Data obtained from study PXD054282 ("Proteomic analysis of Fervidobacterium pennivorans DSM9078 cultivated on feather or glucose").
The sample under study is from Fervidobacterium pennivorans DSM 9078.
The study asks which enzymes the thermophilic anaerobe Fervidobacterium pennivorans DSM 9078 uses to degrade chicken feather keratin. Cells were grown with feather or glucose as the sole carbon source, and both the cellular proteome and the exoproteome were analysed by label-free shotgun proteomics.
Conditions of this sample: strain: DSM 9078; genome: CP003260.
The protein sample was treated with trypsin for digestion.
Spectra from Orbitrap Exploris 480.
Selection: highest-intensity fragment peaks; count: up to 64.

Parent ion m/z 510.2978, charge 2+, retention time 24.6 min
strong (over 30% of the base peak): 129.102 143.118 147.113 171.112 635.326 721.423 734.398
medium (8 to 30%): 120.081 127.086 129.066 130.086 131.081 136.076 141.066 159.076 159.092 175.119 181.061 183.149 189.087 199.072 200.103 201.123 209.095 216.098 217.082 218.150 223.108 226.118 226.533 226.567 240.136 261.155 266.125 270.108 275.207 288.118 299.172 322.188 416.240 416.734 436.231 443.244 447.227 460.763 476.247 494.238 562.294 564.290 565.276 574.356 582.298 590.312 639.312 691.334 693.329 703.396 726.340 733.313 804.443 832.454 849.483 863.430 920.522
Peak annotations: 129.102 (y1-H2O), 143.118 (a2), 721.423 (y6), 147.113 (y1), 171.112 (b2), 416.734 (y7-NH3^2+), 920.522 (y8), 574.356 (y5), 832.454 (y7-NH3), 130.086 (y1-NH3), 460.763 (y8^2+), 849.483 (y7), 275.207 (y2), 416.240 (y7-H2O^2+), 299.172 (b3), 120.081 (immonium F), 447.227 (internal FGLE)
Candidate: VAQFGLEKK, 99%
Modified residues: none
Formula: C47H78N12O13
Calculated mass: 1018.5811 Da
Mass error: -0.1 ppm
Explained intensity: 37%
Cleavages seen: 6 of 8
From protein: Phosphoglycerate kinase (pgk, H9UA74)
Protein positions: 360-368
Species: Fervidobacterium pennivorans
Stretches of unproven order: G5-E7